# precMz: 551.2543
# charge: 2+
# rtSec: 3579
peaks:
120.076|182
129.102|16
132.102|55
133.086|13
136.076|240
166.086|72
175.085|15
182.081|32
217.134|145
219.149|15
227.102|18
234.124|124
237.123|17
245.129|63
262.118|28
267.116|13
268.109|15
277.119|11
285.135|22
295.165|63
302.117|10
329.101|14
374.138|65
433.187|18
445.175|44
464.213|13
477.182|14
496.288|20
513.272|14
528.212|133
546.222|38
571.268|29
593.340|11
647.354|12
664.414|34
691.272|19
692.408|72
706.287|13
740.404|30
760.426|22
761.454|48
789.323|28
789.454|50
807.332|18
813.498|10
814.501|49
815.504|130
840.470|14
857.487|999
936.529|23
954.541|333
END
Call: NFPEM[Oxidation]ATYL
Posterior probability: 98%
Not ruled out: none close
PTMs: oxidation on M5 | Molecular formula: C50H72N10O16S | Calculated mass: 1100.4848 Da | Share of listed intensity explained: 16% | Cleavages seen: 4 of 8 | Source protein: Casein kinase I isoform gamma-3 (CSNK1G3, Q9Y6M4) | Protein positions: 279-287
Identified fragments:
  136.076 imm. Y
  234.124 a2
  295.165 y2
  132.102 y1
  262.118 b2
  789.323 b7-H2O
  807.332 b7
  706.287 b6
Likely co-fragmented peptide: FPPLREPVF (2+, m/z 551.31): y1 166.086, b2 245.129, y5 647.354, b6 740.404, y7 857.487, b8 936.529, y8 954.541

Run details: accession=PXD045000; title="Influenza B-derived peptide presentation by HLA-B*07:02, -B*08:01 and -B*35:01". The origin of the sample is Homo sapiens. The sample: strain: C1R.B*35:01; material: B-lymphoblastoid cells; genotype: transfected with HLA-B*35:01; treatment: uninfected; extract: HLA class I peptides immunopurified with W6/32 antibody; fraction: pool 2. No protease step here; the peptides were measured undigested. Instrument | Q Exactive.